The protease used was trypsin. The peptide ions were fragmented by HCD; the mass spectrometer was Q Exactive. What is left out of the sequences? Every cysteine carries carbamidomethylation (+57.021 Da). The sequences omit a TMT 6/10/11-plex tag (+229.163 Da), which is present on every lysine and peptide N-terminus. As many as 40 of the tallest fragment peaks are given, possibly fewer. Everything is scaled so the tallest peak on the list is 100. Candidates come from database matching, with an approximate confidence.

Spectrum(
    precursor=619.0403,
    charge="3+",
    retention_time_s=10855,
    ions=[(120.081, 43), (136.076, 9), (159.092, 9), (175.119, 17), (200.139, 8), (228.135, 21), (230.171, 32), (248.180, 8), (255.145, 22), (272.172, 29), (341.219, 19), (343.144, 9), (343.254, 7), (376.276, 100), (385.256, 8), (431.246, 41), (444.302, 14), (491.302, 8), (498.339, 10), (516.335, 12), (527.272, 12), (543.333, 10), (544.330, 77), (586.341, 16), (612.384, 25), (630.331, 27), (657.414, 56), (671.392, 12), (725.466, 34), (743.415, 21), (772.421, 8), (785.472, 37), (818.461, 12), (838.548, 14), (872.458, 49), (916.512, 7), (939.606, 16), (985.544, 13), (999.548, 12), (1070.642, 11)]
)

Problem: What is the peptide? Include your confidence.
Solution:
1. NSLIQMTILNLLPR - 99%

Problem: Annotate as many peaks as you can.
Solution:
| m/z | ion |
|---|---|
| 175.119 | y1+ |
| 272.172 | y2+ |
| 385.256 | y3+ |
| 498.339 | y4+ |
| 612.384 | y5+ |
| 725.466 | y6+ |
| 838.548 | y7+ |
| 939.606 | y8+ |
| 1070.642 | y9+ |
| 431.246 | b2+ |
| 544.330 | b3+ |
| 657.414 | b4+ |
| 785.472 | b5+ |
| 916.512 | b6+ |
| 255.145 | y2-NH3+ |
| 999.548 | b7-H2O+ |
| 516.335 | a3+ |
| 200.139 | LN-CO internal |
| 228.135 | LN internal |
| 341.219 | ILN internal |
| 230.171 | cleaved tag |

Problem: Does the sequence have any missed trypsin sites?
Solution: None present.

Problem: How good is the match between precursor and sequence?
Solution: By calculation the m/z is 619.0394, which means an error of +1.4 ppm.

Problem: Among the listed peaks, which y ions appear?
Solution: y1, y2, y3, y4, y5, y6, y7, y8 and y9.